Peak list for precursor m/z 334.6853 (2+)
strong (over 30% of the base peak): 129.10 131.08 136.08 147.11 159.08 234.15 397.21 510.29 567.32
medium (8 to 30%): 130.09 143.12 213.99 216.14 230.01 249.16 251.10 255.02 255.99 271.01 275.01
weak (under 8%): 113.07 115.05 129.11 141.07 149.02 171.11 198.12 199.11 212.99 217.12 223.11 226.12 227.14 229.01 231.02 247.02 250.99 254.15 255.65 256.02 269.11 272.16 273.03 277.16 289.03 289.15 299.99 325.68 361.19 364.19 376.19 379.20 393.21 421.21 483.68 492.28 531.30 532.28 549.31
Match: TGLYSK
Probability: 80%
Other contenders: TGIYSK [20%]
I/L variants: identical fragment masses.
Observed mass: 667.356 Da
Assigned peaks, taking the likeliest candidate: 147.11 -> y1, 234.15 -> y2, 397.21 -> y3, 510.29 -> y4, 255.65 -> y4(2+), 567.32 -> y5, 159.08 -> b2, 272.16 -> b3, 129.10 -> y1-H2O, 130.09 -> y1-NH3, 216.14 -> y2-H2O, 217.12 -> y2-NH3, 379.20 -> y3-H2O, 492.28 -> y4-H2O, 549.31 -> y5-H2O, 141.07 -> b2-H2O, 254.15 -> b3-H2O, 131.08 -> a2, 325.68 -> parent-H2O(2+), 143.12 -> int(GL-CO), 171.11 -> int(GL), 223.11 -> int(YS-CO), 249.16 -> int(LY-CO), 251.10 -> int(YS), 277.16 -> int(LY), 364.19 -> int(LYS), 421.21 -> int(GLYS), 136.08 -> immonium Y

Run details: The analysed material came from Homo sapiens. The enzyme used for digestion was trypsin. Fragmented using HCD.